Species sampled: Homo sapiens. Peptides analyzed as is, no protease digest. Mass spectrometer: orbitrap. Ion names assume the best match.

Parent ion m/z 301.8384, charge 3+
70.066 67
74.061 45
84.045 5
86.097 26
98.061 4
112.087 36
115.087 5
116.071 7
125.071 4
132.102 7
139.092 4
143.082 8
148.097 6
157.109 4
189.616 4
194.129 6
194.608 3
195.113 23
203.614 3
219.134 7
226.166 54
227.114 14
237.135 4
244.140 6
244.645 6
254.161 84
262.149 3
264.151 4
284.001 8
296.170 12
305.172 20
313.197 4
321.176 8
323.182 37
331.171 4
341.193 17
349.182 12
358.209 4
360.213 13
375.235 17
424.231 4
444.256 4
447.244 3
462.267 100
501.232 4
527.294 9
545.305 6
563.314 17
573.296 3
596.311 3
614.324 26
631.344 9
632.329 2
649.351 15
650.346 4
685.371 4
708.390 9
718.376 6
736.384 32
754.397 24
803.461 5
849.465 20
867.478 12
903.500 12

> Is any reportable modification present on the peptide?
No reportable modification.

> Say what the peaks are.
132.10 -> y1, 219.13 -> y2, 375.24 -> y3, 462.27 -> y4, 563.31 -> y5, 650.35 -> y6, 254.16 -> b2, 341.19 -> b3, 685.37 -> b6, 358.21 -> y3-NH3, 444.26 -> y4-H2O, 545.31 -> y5-H2O, 632.33 -> y6-H2O, 237.14 -> b2-NH3, 323.18 -> b3-H2O, 424.23 -> b4-H2O, 754.40 -> b7-H2O, 226.17 -> a2, 313.20 -> a3, 903.50 -> p, 244.14 -> int. SR, 331.17 -> int. SRS, 70.07 -> imm P, 74.06 -> imm T, 86.10 -> imm L/I, 112.09 -> imm R-NH3

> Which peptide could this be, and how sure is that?
RPSTSRSL
Match confidence: firm